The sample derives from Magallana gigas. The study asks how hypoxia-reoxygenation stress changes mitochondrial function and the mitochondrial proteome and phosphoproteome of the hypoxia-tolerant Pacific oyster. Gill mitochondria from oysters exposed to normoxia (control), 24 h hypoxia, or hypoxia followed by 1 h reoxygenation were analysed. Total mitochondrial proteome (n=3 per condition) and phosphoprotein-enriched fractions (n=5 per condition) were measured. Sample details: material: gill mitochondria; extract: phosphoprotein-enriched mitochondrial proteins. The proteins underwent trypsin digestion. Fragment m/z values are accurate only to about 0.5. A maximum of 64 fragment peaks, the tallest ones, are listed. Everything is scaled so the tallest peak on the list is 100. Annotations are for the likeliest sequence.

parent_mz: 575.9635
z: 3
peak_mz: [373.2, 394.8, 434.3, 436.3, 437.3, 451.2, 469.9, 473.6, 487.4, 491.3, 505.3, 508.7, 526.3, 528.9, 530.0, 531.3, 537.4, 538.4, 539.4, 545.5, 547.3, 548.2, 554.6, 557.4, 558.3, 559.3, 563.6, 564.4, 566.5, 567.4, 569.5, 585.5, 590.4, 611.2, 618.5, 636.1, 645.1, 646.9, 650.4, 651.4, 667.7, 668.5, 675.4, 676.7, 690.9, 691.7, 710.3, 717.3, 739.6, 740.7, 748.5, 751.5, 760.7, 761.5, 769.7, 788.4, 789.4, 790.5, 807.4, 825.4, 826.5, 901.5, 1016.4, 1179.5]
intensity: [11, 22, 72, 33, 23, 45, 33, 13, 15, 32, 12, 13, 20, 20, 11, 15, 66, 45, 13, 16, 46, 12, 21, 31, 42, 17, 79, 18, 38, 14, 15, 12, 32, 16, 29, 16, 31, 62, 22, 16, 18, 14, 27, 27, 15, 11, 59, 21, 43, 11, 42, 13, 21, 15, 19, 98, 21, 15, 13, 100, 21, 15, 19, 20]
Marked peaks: 434.3 y4, 547.3 y5, 710.3 y6, 825.4 y7, 469.9 y8²⁺, 505.3 y9²⁺, 618.5 y11²⁺, 748.5 y13²⁺, 491.3 b4, 717.3 b6, 788.4 b7, 394.8 b7²⁺, 901.5 b8, 451.2 b8²⁺, 1016.4 b9, 508.7 b9²⁺, 1179.5 b10, 590.4 b10²⁺, 646.9 b11²⁺, 548.2 y5 isotope, 789.4 b7 isotope, 826.5 y7 isotope
Proposed sequence: MVFLPEAIDYIGETK
Estimated probability: 99%
Mods: none | Theoretical neutral mass: 1724.8695 Da | Precursor mass error: -0.5 ppm | Share of listed intensity explained: 47% | Bond coverage: 8 of 14 | Measured neutral mass: 1724.869 Da | Stretches of unproven order: M1-V2, F3-L4, P5-E6, G12-K15